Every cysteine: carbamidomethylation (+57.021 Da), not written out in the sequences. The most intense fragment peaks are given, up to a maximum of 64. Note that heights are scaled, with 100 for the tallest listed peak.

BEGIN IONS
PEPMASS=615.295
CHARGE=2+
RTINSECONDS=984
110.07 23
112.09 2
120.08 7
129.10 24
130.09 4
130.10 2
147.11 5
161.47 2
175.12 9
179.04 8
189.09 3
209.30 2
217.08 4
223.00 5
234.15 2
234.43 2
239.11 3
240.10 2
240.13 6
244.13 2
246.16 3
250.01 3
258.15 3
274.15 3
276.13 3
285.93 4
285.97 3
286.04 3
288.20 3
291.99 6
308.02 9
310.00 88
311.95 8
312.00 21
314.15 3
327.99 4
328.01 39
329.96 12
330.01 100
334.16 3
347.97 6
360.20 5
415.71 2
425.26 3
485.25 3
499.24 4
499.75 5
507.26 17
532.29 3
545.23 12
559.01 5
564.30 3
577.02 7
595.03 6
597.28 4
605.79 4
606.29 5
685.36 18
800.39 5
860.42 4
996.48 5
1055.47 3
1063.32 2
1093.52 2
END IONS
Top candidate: SEGRDPVENAR
Reliability: very strong, 99%
Mods: none | Share of listed intensity explained: 15% | Neutral mass: 1228.575 Da | Residues the ladder does not order: S1-E2, G3-R4, P6-E8
Identified fragments: 175.12 y1, 246.16 y2, 360.20 y3, 685.36 y6, 800.39 y7, 507.26 y9^2, 217.08 b2, 545.23 b5, 1055.47 b10, 996.48 y9-NH3, 189.09 a2, 112.09 immonium R-NH3

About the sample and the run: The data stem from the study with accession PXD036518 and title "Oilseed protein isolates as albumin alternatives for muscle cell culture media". The sample: organism: Brassica napus; material: rapeseed protein isolate; extract: alkaline extraction, acid precipitation, soluble at pH 7.2, ultrafiltration 3 kDa. The digesting enzyme was trypsin. MS instrument: Orbitrap Exploris 480 | fragmentation: HCD.